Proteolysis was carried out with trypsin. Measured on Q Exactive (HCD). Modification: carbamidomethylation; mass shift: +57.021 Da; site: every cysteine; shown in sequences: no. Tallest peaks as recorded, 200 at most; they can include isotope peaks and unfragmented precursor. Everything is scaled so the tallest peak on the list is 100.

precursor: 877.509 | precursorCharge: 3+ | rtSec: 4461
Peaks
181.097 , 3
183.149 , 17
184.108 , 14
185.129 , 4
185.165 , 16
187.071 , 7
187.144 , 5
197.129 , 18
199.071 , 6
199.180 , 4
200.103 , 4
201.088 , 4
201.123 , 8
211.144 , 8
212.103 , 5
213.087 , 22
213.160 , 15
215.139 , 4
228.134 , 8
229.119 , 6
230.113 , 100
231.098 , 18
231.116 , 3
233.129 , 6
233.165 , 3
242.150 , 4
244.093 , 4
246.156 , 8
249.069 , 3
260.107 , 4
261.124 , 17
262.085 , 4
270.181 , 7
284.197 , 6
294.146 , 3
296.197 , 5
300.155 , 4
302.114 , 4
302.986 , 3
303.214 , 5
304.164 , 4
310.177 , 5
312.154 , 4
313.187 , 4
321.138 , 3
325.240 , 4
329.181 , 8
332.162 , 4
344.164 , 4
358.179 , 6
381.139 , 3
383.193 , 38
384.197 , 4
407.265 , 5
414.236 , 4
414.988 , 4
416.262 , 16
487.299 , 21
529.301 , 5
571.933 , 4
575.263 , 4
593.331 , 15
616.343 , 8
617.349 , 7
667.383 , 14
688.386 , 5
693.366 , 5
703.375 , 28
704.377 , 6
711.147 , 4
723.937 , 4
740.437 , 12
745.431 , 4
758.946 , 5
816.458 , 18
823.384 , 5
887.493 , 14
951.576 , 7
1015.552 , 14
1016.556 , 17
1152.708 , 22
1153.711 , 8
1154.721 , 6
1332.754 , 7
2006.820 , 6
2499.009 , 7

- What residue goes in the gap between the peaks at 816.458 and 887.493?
  The interval measures 71.035 and matches alanine (A), residue mass 71.037.

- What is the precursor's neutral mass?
  Mass (neutral) 2629.505 Da, computed as (m/z − 1.00728) × 3.

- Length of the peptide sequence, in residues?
  It has 26 residues.

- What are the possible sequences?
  {"VIAPYPVPIPVADIAVQALSEAGLAR": "secure, 99%"}

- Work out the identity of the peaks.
  185.17 a2, 213.16 b2, 242.15 internal AGL, 246.16 y2, 284.20 b3, 300.16 internal ADI, 313.19 internal QAL, 332.16 internal APY, 358.18 internal PYP, 383.19 internal PVAD, 384.20 internal PVAD iso1, 407.27 internal PVPI, 416.26 y4, 487.30 y5, 593.33 y12^2+, 616.34 y6, 667.38 internal PYPVPI, 703.38 y7, 704.38 y7 iso1, 740.44 b7, 816.46 y8, 887.49 y9, 1015.55 y10, 1016.56 y10 iso1, 1332.75 b13